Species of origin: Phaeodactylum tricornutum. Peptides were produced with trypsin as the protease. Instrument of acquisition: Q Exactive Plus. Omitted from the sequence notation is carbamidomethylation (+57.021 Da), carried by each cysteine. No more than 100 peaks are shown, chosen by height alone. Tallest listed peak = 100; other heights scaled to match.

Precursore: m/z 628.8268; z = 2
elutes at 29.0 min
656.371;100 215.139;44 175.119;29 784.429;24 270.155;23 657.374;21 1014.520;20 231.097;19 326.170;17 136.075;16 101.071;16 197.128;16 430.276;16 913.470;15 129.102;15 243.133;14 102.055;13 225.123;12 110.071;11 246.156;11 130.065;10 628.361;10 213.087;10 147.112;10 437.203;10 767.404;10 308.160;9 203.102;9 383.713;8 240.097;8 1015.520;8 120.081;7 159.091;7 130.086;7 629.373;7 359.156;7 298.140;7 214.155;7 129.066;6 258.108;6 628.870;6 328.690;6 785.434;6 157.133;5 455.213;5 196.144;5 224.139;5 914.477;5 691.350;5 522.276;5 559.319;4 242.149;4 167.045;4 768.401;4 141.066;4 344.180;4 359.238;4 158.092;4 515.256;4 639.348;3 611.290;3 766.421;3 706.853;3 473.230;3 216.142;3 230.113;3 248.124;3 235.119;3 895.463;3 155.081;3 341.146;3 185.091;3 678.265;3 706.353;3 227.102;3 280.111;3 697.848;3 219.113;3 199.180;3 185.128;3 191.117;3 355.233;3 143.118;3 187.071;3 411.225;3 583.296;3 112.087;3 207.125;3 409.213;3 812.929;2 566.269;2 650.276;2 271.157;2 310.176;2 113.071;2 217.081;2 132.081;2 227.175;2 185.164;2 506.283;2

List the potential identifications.
ELTEQPEAIAR (0.99)

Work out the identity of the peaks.
101.071 = imm Q; 102.055 = a1; 112.087 = imm R-NH3; 157.133 = int(AI-CO); 158.092 = y1-NH3; 175.119 = y1; 185.128 = int(AI); 203.102 = int(TE-CO); 213.087 = int(TE-H2O); 215.139 = a2; 216.142 = a2 iso1; 225.123 = b2-H2O; 227.102 = int(PE); 230.113 = int(EQ-CO); 231.097 = int(TE); 240.097 = int(EQ-H2O); 243.133 = b2; 246.156 = y2; 258.108 = int(EQ); 298.140 = int(PEA); 326.170 = b3-H2O; 328.690 = y6++; 341.146 = int(TEQ-H2O); 344.180 = b3; 359.156 = int(TEQ); 359.238 = y3; 383.713 = y7-H2O++; 411.225 = int(PEAI); 430.276 = y4; 455.213 = b4-H2O; 559.319 = y5; 639.348 = y6-NH3; 656.371 = y6; 657.374 = y6 iso1; 766.421 = y7-H2O; 767.404 = y7-NH3; 768.401 = y7-NH3 iso1; 784.429 = y7; 785.434 = y7 iso1; 895.463 = y8-H2O; 913.470 = y8; 914.477 = y8 iso1; 1014.520 = y9; 1015.520 = y9 iso1

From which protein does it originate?
Glutamine--fructose-6-phosphate aminotransferase [isomerizing] (GFA1, B7G6T5), residues 240 to 250.

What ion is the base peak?
The peak at m/z 656.371 is assigned to y6, which represents the last 6 residues (PEAIAR), charge 1+.

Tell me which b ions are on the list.
b2 and b3.